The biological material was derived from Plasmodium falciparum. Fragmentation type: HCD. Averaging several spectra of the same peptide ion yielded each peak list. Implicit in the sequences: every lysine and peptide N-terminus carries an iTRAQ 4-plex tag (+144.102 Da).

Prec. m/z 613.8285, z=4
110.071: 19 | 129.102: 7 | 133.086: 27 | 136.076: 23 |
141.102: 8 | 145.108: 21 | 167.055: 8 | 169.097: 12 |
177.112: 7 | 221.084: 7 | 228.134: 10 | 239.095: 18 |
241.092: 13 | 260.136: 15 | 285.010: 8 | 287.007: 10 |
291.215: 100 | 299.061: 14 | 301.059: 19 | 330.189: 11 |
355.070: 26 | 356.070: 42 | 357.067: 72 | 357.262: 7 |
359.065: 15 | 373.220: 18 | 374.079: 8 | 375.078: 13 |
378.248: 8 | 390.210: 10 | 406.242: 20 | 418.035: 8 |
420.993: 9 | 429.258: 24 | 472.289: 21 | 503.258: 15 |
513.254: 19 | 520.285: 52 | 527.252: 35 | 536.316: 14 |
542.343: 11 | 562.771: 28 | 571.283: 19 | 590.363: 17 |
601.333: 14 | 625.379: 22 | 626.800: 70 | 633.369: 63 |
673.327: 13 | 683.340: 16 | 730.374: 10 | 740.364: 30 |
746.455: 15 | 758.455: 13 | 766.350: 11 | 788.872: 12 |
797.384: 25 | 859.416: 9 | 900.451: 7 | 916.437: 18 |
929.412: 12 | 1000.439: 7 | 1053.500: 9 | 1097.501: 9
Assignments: y1 +K 291.215; y2 +D 406.242; y3 +N 520.285; y4 +I 633.369; y5 +I 746.455; b1 +D 260.136; b2 +L 373.220; b3 +V 472.289; b4 +E 601.333; b5 +E 730.374; b6 +E 859.416; b7 +G 916.437; b8 +H 1053.500; b8 2+ 527.252; b9 2+ +A 562.771; b10 2+ +Q 626.800; b11 2+ +I 683.340; b12 2+ +N 740.364; b13 2+ +N 797.384; y3-NH3 503.258; b13-NH3 2+ 788.872; int(IN) 228.134; Imm-H 110.071; cleaved tag 145.108
Call: DLVEEEGHAQINNLIINDK
How sure: confident
Other possibilities: none in contention
Mods: only the fixed ones | Chemical formula: C100[13C]6H174N28[15N]2O36 | Monoisotopic mass: 2451.2849 Da | Share of listed intensity explained: 51% | Order not fixed by the main ion series: none